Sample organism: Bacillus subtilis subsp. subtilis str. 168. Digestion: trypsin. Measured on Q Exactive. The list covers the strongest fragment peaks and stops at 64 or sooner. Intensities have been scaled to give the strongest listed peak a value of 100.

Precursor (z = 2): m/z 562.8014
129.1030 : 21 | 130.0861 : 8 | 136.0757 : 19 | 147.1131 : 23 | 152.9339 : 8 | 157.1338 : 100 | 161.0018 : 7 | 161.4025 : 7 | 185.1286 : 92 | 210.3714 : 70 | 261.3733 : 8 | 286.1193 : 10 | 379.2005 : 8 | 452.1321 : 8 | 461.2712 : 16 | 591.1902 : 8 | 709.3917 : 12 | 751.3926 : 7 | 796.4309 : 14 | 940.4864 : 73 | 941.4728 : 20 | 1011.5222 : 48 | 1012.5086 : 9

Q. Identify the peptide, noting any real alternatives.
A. IAGSSTFGGTVK
Match confidence: secure

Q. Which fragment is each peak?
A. y1 at 147.11, y5 at 461.27, y7 at 709.39, y8 at 796.43, y10 at 940.49, y11 at 1011.52, b2 at 185.13, y1-18 at 129.10, y1-17 at 130.09, a2 at 157.13